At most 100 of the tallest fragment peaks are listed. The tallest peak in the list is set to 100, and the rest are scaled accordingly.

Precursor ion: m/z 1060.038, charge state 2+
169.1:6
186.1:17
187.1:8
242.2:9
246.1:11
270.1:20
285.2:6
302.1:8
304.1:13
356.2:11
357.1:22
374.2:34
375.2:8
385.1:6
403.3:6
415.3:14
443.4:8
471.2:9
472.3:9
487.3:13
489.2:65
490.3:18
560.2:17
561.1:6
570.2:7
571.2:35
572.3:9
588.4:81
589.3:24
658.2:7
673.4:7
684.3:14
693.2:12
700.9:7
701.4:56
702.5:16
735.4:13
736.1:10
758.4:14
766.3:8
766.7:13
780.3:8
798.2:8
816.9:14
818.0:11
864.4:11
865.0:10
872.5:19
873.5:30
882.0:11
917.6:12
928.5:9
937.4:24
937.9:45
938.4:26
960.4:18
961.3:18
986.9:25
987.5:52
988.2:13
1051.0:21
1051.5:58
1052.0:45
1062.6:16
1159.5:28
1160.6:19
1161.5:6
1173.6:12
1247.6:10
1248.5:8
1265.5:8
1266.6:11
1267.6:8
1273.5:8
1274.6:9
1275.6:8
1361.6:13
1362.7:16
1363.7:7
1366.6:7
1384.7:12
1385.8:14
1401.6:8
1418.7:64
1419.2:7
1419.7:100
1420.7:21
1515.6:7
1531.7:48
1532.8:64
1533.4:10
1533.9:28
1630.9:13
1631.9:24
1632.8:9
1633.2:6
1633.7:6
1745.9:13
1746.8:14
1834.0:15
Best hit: K(cam)TSDVIGSDEGTHFTLQVK (0.75); or (cam)-KTSDVIGSDEGTHFTLQVK (0.15)
Positional isomers that this scan does not fully resolve.
Assigned peaks for the leading candidate: y(2)+ 246.1, b(2)-NH3+ 270.1, b(3)-H2O+ or y(3)-H2O+ 356.2, b(3)-NH3+ or y(3)-NH3+ 357.1, y(3)+ or b(3)+ 374.2, b(4)-H2O+ 471.2, b(4)-NH3+ 472.3, y(4)+ 487.3, b(4)+ 489.2, b(4)+ isotope 490.3, a(5)+ 560.2, b(5)-H2O+ 570.2, b(5)-NH3+ 571.2, b(5)-NH3+ isotope 572.3, y(5)+ 588.4, y(5)+ isotope 589.3, a(6)+ 673.4, b(6)-NH3+ 684.3, y(13)-H2O++ 700.9, b(6)+ 701.4, b(6)+ isotope 702.5, y(6)+ 735.4, b(7)+ 758.4, b(15)++ 816.9, y(7)+ 872.5, y(16)++ or b(16)++ 873.5, b(17)++ 937.9, b(9)+ 960.4, b(18)++ 987.5, parent-H2O++ 1051.5, parent-NH3++ 1052.0, y(10)+ 1159.5, y(10)+ isotope 1160.6, b(12)+ 1247.6, b(12)+ isotope 1248.5, y(11)+ 1274.6, y(11)+ isotope 1275.6, y(12)+ 1361.6, b(13)-H2O+ 1366.6, b(13)+ 1384.7, y(13)-NH3+ 1401.6, y(13)+ 1418.7, y(14)+ 1531.7, y(15)+ 1630.9, y(16)+ 1745.9, y(16)+ isotope 1746.8

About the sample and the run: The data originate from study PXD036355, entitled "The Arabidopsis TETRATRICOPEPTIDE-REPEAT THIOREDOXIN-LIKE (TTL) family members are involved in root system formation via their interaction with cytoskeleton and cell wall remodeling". The sample was sourced from Arabidopsis thaliana. Recorded for this sample: material: seedlings (2-week-old); extract: anti-GFP immunoprecipitate. The protein sample was treated with trypsin for digestion. The instrument was Orbitrap Fusion. Low-resolution MS/MS; allow 0.5 m/z on fragment masses.